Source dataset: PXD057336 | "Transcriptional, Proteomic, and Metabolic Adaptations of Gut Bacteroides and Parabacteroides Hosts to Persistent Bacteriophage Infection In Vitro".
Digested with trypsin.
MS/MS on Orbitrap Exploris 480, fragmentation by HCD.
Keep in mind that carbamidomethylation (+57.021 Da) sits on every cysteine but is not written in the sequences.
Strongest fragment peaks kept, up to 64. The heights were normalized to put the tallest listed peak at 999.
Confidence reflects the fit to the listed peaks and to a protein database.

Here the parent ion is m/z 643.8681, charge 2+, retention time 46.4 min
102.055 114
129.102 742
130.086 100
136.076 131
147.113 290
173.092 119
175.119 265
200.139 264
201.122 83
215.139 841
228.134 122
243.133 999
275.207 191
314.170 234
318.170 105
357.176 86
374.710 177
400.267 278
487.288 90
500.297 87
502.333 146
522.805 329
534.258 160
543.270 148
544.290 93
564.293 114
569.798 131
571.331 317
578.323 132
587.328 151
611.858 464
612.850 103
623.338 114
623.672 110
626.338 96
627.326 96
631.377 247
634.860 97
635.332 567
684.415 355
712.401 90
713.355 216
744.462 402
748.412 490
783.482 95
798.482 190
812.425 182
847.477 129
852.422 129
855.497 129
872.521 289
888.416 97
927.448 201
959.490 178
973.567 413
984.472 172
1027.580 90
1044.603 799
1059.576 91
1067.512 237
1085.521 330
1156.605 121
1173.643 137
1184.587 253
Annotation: y1 (147.113); y2 (275.207); y4 (502.333); y5 (631.377); y6 (744.462); y7 (872.521); y8 (973.567); y8^2 (487.288); y9 (1044.603); y9^2 (522.805); y10 (1173.643); y10^2 (587.328); b2 (243.133); b3 (314.170); y1-H2O (129.102); y1-NH3 (130.086); y7-NH3 (855.497); y9-NH3 (1027.580); y10-H2O^2 (578.323); a2 (215.139); prec-H2O^2 (634.860); int(AT) (173.092); int(NI-CO) (200.139); int(NI) (228.134); int(LEN) (357.176); immonium E (102.055)
Candidates:
1. LEATQLENIKK (prob. 99%)
Formula: C56H99N15O19; Calculated mass: 1285.7242 Da; Error: -2.0 ppm; Explained intensity: 51%; Cleavages seen: 9 of 10; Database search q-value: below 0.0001; Observed mass: 1285.722 Da; Residues the ladder does not order: N8-I9
Probably co-isolated: VNDREVVDGTVIAM[+15.9949]NKR (3+), giving y1 (175.119); y4 (564.293); y5 (635.332); b6 (713.355); y6 (748.412); b7 (812.425); y7 (847.477); b8 (927.448); b9 (984.472); b10 (1085.521); b11 (1184.587)